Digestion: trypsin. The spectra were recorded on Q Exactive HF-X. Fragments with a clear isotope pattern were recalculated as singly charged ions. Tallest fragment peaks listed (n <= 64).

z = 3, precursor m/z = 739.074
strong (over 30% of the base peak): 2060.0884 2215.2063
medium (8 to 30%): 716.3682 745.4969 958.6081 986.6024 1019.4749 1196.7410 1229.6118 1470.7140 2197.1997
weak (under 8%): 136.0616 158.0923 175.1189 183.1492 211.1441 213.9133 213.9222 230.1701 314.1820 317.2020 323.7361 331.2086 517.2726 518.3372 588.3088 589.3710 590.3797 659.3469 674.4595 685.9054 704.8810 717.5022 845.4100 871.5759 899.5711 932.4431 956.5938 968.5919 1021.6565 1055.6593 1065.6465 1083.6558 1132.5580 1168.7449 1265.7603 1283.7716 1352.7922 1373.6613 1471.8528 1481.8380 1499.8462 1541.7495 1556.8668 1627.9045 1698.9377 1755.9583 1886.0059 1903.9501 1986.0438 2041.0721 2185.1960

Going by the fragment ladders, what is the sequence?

The precursor appears at m/z 739.074 with charge 3+; its neutral mass is 2214.200 Da.

y series, read from the C-terminus, starting from water plus a proton (19.018):
y1 175.1189: +156.1011 = R
y? 331.2086: +156.0897 = tentatively R, or G + V, order unknown
y? 517.2726: +186.0640 = tentatively W, or A + D, or E + G, order unknown
y? 588.3088: +71.0362 = A
y? 659.3469: +71.0381 = A
y? 716.3682: +57.0213 = G
y? 845.4100: +129.0418 = E
y? 932.4431: +87.0331 = S
y? 1019.4749: +87.0318 = S
y? 1132.5580: +113.0831 = L/I
y? 1229.6118: +97.0538 = P
y? 1373.6613: +144.0495 = tentatively G + S, order unknown
y? 1470.7140: +97.0527 = P
y? 1541.7495: +71.0355 = A
Spacing between the final y ion and MH+: 673.46 = tentatively K(+229.16) + S, after taking off the terminal +229.16, order unknown

b series from the N-terminal end, starting value H+ (1.007):
b1 317.2020: +316.1947 = S with the terminal +229.16
b2 674.4595: +357.2575 = K(+229.16)
b3 745.4969: +71.0374 = A
b5 899.5711: +154.0742 = tentatively G + P, order unknown
b6 986.6024: +87.0313 = S
b7 1083.6558: +97.0534 = P
b8 1196.7410: +113.0852 = L/I
b9 1283.7716: +87.0306 = S
b11 1499.8462: +216.0746 = tentatively D + T, or E + S, order unknown
b12 1556.8668: +57.0206 = G
b13 1627.9045: +71.0377 = A
b14 1698.9377: +71.0332 = A
b15 1755.9583: +57.0206 = G

The complement of y 1373.6613 lies 57.02 from b 899.5711: G
The complement of y 331.2086 lies 129.05 from b 1755.9583: E

So far the sequence reads [TMT6plex]-SK[TMT6plex]APGSPLSSEGAAGE<156.0897>R, with masses in place of the unread parts. L stands for leucine or isoleucine, which have the same mass.

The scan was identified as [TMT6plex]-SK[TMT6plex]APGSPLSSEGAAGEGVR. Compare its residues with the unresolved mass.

GV accounts for the 156.0897 gap (calc. 156.090).
Its calculated mass is 2214.201 Da, and the precursor gives 2214.200.

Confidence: 99%
Peak identities: 158.0923: y1-17, 175.1189: y1, 183.1492: int(PL-28), 211.1441: int(PL), 230.1701: tag ion, 314.1820: y3-17, 317.2020: b1, 331.2086: y3, 517.2726: y5, 588.3088: y6, 659.3469: y7, 674.4595: b2, 685.9054: b10^2+, 716.3682: y8, 717.5022: a3, 745.4969: b3, 845.4100: y9, 871.5759: a5, 899.5711: b5, 932.4431: y10, 958.6081: a6, 968.5919: b6-18, 986.6024: b6, 1019.4749: y11, 1055.6593: a7, 1065.6465: b7-18, 1083.6558: b7, 1132.5580: y12, 1168.7449: a8, 1196.7410: b8, 1229.6118: y13, 1265.7603: b9-18, 1283.7716: b9, 1352.7922: b10-18, 1373.6613: y15, 1470.7140: y16, 1471.8528: a11, 1481.8380: b11-18, 1499.8462: b11, 1541.7495: y17, 1556.8668: b12, 1627.9045: b13, 1698.9377: b14, 1755.9583: b15, 2215.2063: prec